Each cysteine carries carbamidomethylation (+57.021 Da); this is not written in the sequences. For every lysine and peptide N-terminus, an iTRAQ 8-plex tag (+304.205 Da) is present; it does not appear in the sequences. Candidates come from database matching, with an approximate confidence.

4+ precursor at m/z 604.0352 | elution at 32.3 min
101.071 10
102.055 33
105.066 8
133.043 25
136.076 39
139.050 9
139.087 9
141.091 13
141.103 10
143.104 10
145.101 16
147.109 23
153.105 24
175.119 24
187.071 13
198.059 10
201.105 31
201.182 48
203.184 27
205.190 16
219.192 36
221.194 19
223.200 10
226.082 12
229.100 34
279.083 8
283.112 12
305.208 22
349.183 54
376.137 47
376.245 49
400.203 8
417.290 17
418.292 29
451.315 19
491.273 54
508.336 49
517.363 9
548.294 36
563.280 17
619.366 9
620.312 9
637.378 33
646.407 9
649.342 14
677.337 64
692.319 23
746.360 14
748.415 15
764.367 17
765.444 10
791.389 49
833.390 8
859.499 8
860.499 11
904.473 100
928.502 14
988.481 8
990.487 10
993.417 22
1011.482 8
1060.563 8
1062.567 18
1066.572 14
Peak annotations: 451.315 is y1, 508.336 is y2, 637.378 is y3, 928.502 is y5, 376.245 is b1, 491.273 is b2, 548.294 is b3, 677.337 is b4, 764.367 is b5, 619.366 is y3-18, 748.415 is y4-17, 746.360 is b5-18, 993.417 is b7-18, 649.342 is a4, 101.071 is imm. Q, 102.055 is imm. E, 133.043 is imm. C(cam), 136.076 is imm. Y, 305.208 is whole tag
Match: ADGESCSVPM(+15.99)MYQEGK, low; or ADGESCSVPMM(+15.99)YQEGK, low
Localization is not certain.
Protein match: Antithrombin-III (SERPINC1, A0A452E4U5)
Protein positions: 275-290
Likely interfering peptide: LVEVDSSR (2+, m/z 604.84): 175.119 is y1, 349.183 is y3, 517.363 is b2, 646.407 is b3, 692.319 is y6, 791.389 is y7, 860.499 is b5

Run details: Derived from Capra hircus. Recorded for this sample: strain: Anhui white goat; material: ovary; itraq mix: prepubertal and pubertal ovaries. The sample was digested using trypsin. Instrument = Q Exactive HF.